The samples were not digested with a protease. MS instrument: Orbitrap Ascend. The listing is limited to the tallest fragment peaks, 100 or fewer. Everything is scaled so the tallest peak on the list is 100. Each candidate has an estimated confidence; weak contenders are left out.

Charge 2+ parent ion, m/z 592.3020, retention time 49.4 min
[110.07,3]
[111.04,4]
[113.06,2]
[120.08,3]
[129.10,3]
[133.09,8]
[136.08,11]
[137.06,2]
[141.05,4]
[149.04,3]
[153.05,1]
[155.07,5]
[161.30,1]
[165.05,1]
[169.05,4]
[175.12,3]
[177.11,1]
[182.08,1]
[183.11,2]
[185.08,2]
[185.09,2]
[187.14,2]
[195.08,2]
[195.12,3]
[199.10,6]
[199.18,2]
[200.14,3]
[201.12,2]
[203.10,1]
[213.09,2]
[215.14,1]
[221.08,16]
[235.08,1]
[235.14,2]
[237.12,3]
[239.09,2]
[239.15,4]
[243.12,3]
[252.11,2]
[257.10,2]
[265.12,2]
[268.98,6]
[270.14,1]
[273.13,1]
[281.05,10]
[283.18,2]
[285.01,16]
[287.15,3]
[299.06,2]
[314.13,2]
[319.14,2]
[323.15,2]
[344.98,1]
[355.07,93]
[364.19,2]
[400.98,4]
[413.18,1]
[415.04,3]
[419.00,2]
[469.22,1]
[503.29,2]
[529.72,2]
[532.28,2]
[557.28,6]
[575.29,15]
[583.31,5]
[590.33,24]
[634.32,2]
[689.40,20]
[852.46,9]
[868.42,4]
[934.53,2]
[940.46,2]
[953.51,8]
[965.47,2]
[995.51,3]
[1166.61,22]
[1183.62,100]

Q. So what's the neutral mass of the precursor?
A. Subtract 1.00728 from the m/z and multiply the result by 2: 1182.589 Da.

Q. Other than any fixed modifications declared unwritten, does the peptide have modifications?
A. No modifications to list.

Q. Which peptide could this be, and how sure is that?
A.
1. ETTYVSNLTR, 0.99

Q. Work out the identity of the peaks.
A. immonium Y 136.08, y1 175.12, a2 203.10, b2-18 213.09, b3-18 314.13, y4 503.29, y5 590.33, y6 689.40, y7 852.46, y8 953.51

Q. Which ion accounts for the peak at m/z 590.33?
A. It is y5 at m/z 590.33: the last 5 residues (SNLTR), charge 1+.

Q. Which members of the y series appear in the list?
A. y1, y4, y5, y6, y7 and y8.

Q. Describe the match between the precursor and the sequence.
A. The computed m/z is 592.3013; the error is therefore +1.2 ppm.